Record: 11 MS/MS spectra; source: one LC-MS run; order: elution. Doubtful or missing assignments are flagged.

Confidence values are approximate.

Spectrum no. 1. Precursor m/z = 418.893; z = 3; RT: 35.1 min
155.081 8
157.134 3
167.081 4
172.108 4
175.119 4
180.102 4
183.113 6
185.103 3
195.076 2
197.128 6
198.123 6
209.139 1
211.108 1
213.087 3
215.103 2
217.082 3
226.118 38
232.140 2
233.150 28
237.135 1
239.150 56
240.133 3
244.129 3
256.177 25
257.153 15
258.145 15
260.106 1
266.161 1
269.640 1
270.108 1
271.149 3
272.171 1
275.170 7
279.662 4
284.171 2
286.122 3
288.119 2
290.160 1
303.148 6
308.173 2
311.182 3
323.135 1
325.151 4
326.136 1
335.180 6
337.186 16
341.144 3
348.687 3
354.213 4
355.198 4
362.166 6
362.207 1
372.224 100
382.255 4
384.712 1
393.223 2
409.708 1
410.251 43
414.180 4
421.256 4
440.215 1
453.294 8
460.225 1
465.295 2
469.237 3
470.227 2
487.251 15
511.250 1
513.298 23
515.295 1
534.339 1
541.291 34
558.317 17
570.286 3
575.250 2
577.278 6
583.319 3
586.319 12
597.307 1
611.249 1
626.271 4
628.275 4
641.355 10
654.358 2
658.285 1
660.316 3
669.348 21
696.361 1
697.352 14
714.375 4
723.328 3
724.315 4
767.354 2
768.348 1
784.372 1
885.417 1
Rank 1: VRPGMQVDPQK (prob. 0.99)
Annotated peaks: 275.17 (y(2)) | 372.22 (y(3)) | 487.25 (y(4)) | 244.13 (y(4)++) | 586.32 (y(5)) | 714.38 (y(6)) | 256.18 (b(2)) | 410.25 (b(4)) | 541.29 (b(5)) | 271.15 (b(5)++) | 669.35 (b(6)) | 335.18 (b(6)++) | 384.71 (b(7)++) | 258.15 (y(2)-NH3) | 354.21 (y(3)-H2O) | 355.20 (y(3)-NH3) | 469.24 (y(4)-H2O) | 470.23 (y(4)-NH3) | 696.36 (y(6)-H2O) | 697.35 (y(6)-NH3) | 348.69 (y(6)-H2O++) | 885.42 (y(8)-NH3) | 239.15 (b(2)-NH3) | 393.22 (b(4)-NH3) | 382.26 (a(4)) | 513.30 (a(5)) | 641.36 (a(6)) | 155.08 (internal PG) | 198.12 (internal PQ-CO) | 213.09 (internal DP) | 215.10 (internal VD) | 226.12 (internal PQ) | 260.11 (internal MQ) | 286.12 (internal PGM) | 311.18 (internal RPG) | 341.14 (internal DPQ) | 414.18 (internal PGMQ) | 440.22 (internal QVDP) | 628.28 (internal PGMQVD)

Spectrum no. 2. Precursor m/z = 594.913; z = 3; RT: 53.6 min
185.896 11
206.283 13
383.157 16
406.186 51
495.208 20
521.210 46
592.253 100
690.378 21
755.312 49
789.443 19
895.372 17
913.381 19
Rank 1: HGWGGSNSSGTYADAC[Carbamidomethyl]R (prob. 0.90)
Annotated peaks: 406.19 (y(3)) | 521.21 (y(4)) | 592.25 (y(5)) | 755.31 (y(6)) | 913.38 (y(8)) | 495.21 (b(5)) | 895.37 (y(8)-H2O) | 383.16 (b(8)-H2O++)

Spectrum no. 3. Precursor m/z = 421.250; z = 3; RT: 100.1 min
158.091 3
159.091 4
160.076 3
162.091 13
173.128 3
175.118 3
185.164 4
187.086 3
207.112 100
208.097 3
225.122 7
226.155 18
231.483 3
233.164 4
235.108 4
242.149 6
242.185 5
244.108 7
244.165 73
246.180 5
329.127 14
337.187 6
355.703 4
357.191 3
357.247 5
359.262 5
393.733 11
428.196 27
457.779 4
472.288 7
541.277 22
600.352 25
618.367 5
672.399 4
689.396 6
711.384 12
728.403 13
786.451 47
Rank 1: SFLKPAC[Carbamidomethyl]VIVK (prob. 0.99)
Annotated peaks: 246.18 (y(2)) | 359.26 (y(3)) | 618.37 (y(5)) | 689.40 (y(6)) | 786.45 (y(7)) | 393.73 (y(7)++) | 457.78 (y(8)++) | 235.11 (b(2)) | 207.11 (a(2)) | 329.13 (internal PAC[Carbamidomethyl]) | 428.20 (internal PAC[Carbamidomethyl]V) | 541.28 (internal PAC[Carbamidomethyl]VI)

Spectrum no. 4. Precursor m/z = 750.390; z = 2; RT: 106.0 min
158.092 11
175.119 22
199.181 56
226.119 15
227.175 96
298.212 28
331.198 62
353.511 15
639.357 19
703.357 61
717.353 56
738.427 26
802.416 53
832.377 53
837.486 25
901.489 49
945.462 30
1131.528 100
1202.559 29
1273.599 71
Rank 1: LLAAGEIDQADIDR (prob. 0.99)
Annotated peaks: 175.12 (y(1)) | 717.35 (y(6)) | 832.38 (y(7)) | 945.46 (y(8)) | 1131.53 (y(10)) | 1202.56 (y(11)) | 1273.60 (y(12)) | 227.18 (b(2)) | 298.21 (b(3)) | 158.09 (y(1)-NH3) | 199.18 (a(2))

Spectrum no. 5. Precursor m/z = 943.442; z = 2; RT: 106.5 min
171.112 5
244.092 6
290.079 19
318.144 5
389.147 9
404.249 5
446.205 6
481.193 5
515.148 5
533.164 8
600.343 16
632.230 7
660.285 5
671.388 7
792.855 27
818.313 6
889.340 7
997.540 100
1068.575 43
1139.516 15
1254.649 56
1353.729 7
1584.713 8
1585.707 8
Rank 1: DGAC[Carbamidomethyl]EVWAPTQAPQVTR (prob. 0.90)
Annotated peaks: 600.34 (y(5)) | 671.39 (y(6)) | 997.54 (y(9)) | 1068.58 (y(10)) | 1254.65 (y(11)) | 1353.73 (y(12)) | 244.09 (b(3)) | 533.16 (b(5)) | 632.23 (b(6)) | 818.31 (b(7)) | 889.34 (b(8)) | 515.15 (b(5)-H2O) | 290.08 (internal C[Carbamidomethyl]E) | 389.15 (internal C[Carbamidomethyl]EV)

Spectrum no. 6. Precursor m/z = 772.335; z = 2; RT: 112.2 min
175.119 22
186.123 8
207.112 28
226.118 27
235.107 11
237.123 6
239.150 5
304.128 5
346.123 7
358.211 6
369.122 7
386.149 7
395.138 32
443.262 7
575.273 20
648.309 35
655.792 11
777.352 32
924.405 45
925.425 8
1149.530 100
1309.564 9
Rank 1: YAC[Carbamidomethyl]PQFEGGMLDR (prob. 0.90)
Annotated peaks: 175.12 (y(1)) | 648.31 (y(6)) | 777.35 (y(7)) | 1149.53 (y(10)) | 575.27 (y(10)++) | 1309.56 (y(11)) | 235.11 (b(2)) | 395.14 (b(3)) | 207.11 (a(2)) | 226.12 (internal PQ) | 386.15 (internal C[Carbamidomethyl]PQ)

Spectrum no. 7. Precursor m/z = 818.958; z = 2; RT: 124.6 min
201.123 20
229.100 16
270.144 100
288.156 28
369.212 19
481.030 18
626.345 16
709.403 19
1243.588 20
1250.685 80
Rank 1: SLSVPMVTLGTAHPVK (prob. 0.90)
Annotated peaks: 709.40 (y(7)) | 1250.69 (y(12)) | 201.12 (b(2)) | 288.16 (b(3)) | 270.14 (b(3)-H2O) | 369.21 (b(4)-H2O) | 229.10 (internal PM)

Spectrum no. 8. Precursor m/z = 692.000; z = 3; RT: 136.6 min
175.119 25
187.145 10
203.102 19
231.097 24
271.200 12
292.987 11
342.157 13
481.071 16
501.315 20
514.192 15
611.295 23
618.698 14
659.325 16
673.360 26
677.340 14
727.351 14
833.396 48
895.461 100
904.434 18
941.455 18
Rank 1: GFHLFGPAAGSQAC[Carbamidomethyl]GDVGLGR (prob. 0.90)
Annotated peaks: 175.12 (y(1)) | 501.32 (y(5)) | 673.36 (y(7)) | 833.40 (y(8)) | 904.43 (y(9)) | 342.16 (b(3)) | 659.33 (b(6))

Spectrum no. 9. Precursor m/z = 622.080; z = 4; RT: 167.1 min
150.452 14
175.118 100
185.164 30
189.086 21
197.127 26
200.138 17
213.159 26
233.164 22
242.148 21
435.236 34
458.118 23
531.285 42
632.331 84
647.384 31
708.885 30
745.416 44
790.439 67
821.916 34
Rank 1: KGDIVAIDGKDMTPAEVLTELNR (prob. 0.60)
Annotated peaks: 175.12 (y(1)) | 531.29 (y(4)) | 632.33 (y(5)) | 745.42 (y(6)) | 435.24 (b(9)++) | 185.16 (internal IV-CO) | 213.16 (internal IV)

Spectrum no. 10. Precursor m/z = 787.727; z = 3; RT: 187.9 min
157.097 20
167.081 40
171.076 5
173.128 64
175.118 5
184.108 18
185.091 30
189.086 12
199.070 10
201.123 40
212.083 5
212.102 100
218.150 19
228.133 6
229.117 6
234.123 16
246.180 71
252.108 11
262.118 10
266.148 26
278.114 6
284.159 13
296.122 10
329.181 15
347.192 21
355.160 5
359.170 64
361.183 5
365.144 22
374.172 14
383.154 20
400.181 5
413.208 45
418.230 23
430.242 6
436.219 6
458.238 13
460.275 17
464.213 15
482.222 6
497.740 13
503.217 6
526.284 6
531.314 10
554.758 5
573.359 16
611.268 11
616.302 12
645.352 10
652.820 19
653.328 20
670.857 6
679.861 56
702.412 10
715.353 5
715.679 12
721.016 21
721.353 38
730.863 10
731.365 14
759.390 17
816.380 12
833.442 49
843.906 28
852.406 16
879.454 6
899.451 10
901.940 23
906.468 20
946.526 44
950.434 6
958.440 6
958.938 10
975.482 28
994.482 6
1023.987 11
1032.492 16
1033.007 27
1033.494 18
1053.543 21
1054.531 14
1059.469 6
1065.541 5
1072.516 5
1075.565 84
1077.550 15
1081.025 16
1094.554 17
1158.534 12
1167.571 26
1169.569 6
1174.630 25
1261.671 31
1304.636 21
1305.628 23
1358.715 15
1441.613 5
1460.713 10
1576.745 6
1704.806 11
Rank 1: VTPNFVQDGVHNFFNNLGDVK (prob. 0.65); VTPNFVQDGVHNFFNNIGDVK (prob. 0.30)
The sequence fits with Ile and with Leu.
Annotated peaks (first sequence): 246.18 (y(2)) | 418.23 (y(4)) | 531.31 (y(5)) | 645.35 (y(6)) | 759.39 (y(7)) | 906.47 (y(8)) | 1053.54 (y(9)) | 1167.57 (y(10)) | 1304.64 (y(11)) | 652.82 (y(11)++) | 1460.71 (y(13)) | 730.86 (y(13)++) | 852.41 (y(15)++) | 901.94 (y(16)++) | 975.48 (y(17)++) | 1032.49 (y(18)++) | 1081.03 (y(19)++) | 721.02 (y(19)+++) | 201.12 (b(2)) | 843.91 (y(15)-NH3++) | 1023.99 (y(18)-NH3++) | 1072.52 (y(19)-NH3++) | 173.13 (a(2)) | 359.17 (internal PNF) | 361.18 (internal NFV) | 400.18 (internal VQDG) | 458.24 (internal PNFV) | 653.33 (y(11)++ isotope) | 721.35 (y(19)+++ isotope) | 731.37 (y(13)++ isotope) | 1305.63 (y(11) isotope)
Looks chimeric with: ESPSVEIMELIEAK (2+, m/z 787.90): 218.15 (y(2)) | 347.19 (y(3)) | 460.28 (y(4)) | 573.36 (y(5)) | 833.44 (y(7)) | 946.53 (y(8)) | 1075.57 (y(9)) | 1174.63 (y(10)) | 1261.67 (y(11)) | 1358.72 (y(12))

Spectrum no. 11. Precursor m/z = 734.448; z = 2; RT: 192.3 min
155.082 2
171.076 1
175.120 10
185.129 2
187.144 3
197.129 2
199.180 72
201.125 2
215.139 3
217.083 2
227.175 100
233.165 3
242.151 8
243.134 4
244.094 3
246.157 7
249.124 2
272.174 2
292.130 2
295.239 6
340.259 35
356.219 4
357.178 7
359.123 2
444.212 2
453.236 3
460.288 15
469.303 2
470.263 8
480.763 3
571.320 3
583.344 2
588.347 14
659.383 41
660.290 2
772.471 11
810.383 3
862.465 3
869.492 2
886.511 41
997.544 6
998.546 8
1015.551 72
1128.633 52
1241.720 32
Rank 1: ILLIENLAQTLAR (prob. 0.99)
Annotated peaks: 175.12 (y(1)) | 246.16 (y(2)) | 460.29 (y(4)) | 588.35 (y(5)) | 659.38 (y(6)) | 772.47 (y(7)) | 886.51 (y(8)) | 1015.55 (y(9)) | 1128.63 (y(10)) | 1241.72 (y(11)) | 227.18 (b(2)) | 340.26 (b(3)) | 571.32 (y(5)-NH3) | 869.49 (y(8)-NH3) | 997.54 (y(9)-H2O) | 199.18 (a(2)) | 185.13 (internal LA) | 187.14 (internal TL-CO) | 197.13 (internal TL-H2O) | 215.14 (internal TL) | 243.13 (internal IE) | 244.09 (internal EN) | 356.22 (internal LIE) | 357.18 (internal IEN) | 469.30 (internal LLIE) | 470.26 (internal LIEN) | 998.55 (y(9)-H2O isotope)

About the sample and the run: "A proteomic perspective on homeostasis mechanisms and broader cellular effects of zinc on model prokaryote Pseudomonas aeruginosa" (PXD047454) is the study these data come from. Taxon: Pseudomonas aeruginosa PAO1. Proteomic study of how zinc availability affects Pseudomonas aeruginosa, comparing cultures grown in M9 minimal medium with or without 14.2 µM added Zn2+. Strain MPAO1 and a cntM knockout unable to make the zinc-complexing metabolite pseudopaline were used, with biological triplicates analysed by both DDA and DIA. Conditions of this sample: material: cells; medium: M9 minimal medium; time: 16 h (mid-log phase). Cleaved with trypsin. MS instrument: Q Exactive.